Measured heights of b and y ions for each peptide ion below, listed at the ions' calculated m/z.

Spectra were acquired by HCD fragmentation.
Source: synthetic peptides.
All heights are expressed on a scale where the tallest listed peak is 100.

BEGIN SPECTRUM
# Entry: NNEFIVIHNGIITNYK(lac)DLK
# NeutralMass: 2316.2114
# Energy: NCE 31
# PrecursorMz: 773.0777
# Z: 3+
MZ  INTENSITY  label
147.113  76  y1
229.093  100  b2
260.197  47  y2
358.136  42  b3
375.224  21  y3
426.727  1  y6^2+
477.251  3  y7^2+
505.204  22  b4
533.793  1  y8^2+
569.786  2  b10^2+
575.340  17  y4
618.288  7  b5
626.328  1  b11^2+
738.403  17  y5
744.396  53  y12^2+
800.938  12  y13^2+
830.441  3  b7
850.473  21  y14^2+
852.446  26  y6
907.015  40  y15^2+
953.494  74  y7
980.549  24  y16^2+
1029.518  3  b17^2+
1045.070  12  y17^2+
1066.578  44  y8
1081.542  4  b9
1138.564  2  b10
1179.662  5  y9
1236.683  13  y10
1251.648  11  b11
1350.726  36  y11
1364.732  2  b12
1465.780  3  b13
1487.785  12  y12
1742.886  2  b15
END SPECTRUM

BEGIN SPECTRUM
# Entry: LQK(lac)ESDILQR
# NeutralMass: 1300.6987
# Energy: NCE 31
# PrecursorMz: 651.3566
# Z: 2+
MZ  INTENSITY  label
175.119  79  y1
242.150  41  b2
303.178  14  y2
387.187  1  b6^2+
416.262  15  y3
442.266  24  b3
443.729  1  b7^2+
529.346  18  y4
530.785  5  y8^2+
564.301  1  b9^2+
571.309  4  b4
594.815  10  y9^2+
644.373  10  y5
731.405  40  y6
773.368  2  b6
860.447  58  y7
886.452  5  b7
1060.563  100  y8
1188.622  3  y9
END SPECTRUM

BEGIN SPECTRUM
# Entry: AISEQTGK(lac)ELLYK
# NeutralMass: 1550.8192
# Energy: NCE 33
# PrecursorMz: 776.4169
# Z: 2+
MZ  INTENSITY  label
147.113  55  y1
185.128  87  b2
272.160  31  b3
310.176  91  y2
401.203  7  b4
423.260  51  y3
433.255  2  y6^2+
512.290  3  y8^2+
529.262  4  b5
536.344  41  y4
565.290  5  b10^2+
576.319  2  y9^2+
630.309  2  b6
665.387  45  y5
684.356  2  y11^2+
687.331  2  b7
865.503  17  y6
922.524  96  y7
1016.490  6  b9
1023.572  100  y8
1151.631  40  y9
1280.673  21  y10
1367.705  82  y11
END SPECTRUM

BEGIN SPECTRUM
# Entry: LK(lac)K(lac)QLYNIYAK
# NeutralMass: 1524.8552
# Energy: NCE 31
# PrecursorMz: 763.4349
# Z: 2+
MZ  INTENSITY  label
147.113  63  y1
218.150  72  y2
314.207  100  b2
381.213  56  y3
386.205  3  y6^2+
459.768  5  b6^2+
494.297  23  y4
514.324  64  b3
516.790  2  b7^2+
606.835  3  y9^2+
608.340  34  y5
642.382  18  b4
755.466  6  b5
771.404  45  y6
884.488  39  y7
1012.546  46  y8
1032.572  2  b7
1145.656  9  b8
1212.662  84  y9
END SPECTRUM

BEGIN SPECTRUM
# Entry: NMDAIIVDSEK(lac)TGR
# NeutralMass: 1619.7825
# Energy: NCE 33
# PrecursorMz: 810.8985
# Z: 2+
MZ  INTENSITY  label
175.119  9  y1
232.140  4  y2
246.091  42  b2
333.188  4  y3
361.118  38  b3
432.155  53  b4
533.304  10  y4
545.239  11  b5
658.323  4  b6
749.379  37  y6
864.406  40  y7
963.474  71  y8
1076.558  100  y9
1189.642  29  y10
1260.679  18  y11
1375.706  24  y12
END SPECTRUM